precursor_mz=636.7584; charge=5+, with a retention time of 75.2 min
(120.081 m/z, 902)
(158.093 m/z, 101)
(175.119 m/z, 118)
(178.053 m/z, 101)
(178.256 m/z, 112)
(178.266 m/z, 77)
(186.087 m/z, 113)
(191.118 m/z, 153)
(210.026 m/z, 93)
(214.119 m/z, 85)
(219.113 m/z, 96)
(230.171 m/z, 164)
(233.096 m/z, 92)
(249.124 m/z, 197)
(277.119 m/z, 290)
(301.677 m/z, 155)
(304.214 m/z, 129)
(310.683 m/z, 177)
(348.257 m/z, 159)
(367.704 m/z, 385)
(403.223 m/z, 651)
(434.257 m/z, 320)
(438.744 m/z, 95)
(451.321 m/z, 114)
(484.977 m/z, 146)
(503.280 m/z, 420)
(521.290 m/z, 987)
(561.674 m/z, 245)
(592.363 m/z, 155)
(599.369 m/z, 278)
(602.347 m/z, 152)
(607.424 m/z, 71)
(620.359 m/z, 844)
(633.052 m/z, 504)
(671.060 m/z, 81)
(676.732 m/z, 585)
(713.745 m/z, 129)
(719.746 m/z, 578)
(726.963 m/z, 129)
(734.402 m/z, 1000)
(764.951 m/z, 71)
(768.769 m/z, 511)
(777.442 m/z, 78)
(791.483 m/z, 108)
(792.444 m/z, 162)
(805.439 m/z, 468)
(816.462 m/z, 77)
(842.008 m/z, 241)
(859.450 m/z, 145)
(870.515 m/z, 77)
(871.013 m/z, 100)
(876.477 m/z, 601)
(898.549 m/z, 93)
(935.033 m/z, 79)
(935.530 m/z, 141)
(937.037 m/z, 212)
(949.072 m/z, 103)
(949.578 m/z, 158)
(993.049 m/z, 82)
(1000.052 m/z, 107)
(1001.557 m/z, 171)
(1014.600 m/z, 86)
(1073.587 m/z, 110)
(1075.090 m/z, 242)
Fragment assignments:
175.12	y1
607.42	y2
304.21	y2²⁺
726.96	y7²⁺
484.98	y7³⁺
791.48	y8²⁺
842.01	y9²⁺
561.67	y9³⁺
898.55	y10²⁺
599.37	y10³⁺
949.07	y11²⁺
633.05	y11³⁺
1014.60	y12²⁺
676.73	y12³⁺
719.75	y13³⁺
768.77	y14³⁺
792.44	y15³⁺
434.26	b1
521.29	b2
620.36	b3
734.40	b4
805.44	b5
876.48	b6
158.09	y1-NH3
503.28	b2-H2O
602.35	b3-H2O
859.45	b6-NH3
592.36	a3
777.44	a5
186.09	internal NA
191.12	internal AF-CO
214.12	internal VN
219.11	internal AF
233.10	internal MT
249.12	internal FE-CO
277.12	internal FE
120.08	imm F
949.58	y11²⁺ isotope
Plausible peptides:
1) (+304.21)-ESVNAAFEMTLTEGNK(+304.21)LEK(+304.21)R - firm
PTMs: a TMTpro tag on the N-terminus, a TMTpro tag on K16 and a TMTpro tag on K19 | Chemical formula: C120[13C]21H234N30[15N]6O43S | Precursor mass error: +2.5 ppm | Share of listed intensity explained: 74% | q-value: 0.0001 | Protein: Enoyl-CoA hydratase, mitochondrial (Echs1, Q8BH95) | Residues: 242-261 | Species: Mus musculus | Order taken from the database: G14-E18

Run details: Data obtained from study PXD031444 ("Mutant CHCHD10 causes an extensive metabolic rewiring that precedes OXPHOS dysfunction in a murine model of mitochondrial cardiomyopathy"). Source organism: Mus musculus. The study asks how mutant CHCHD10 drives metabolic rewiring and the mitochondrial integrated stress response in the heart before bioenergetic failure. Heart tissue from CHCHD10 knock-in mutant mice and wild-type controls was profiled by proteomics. Sample details: material: heart. Proteins were subjected to digestion with trypsin. Recorded with HCD fragmentation (instrument: Orbitrap Fusion Lumos).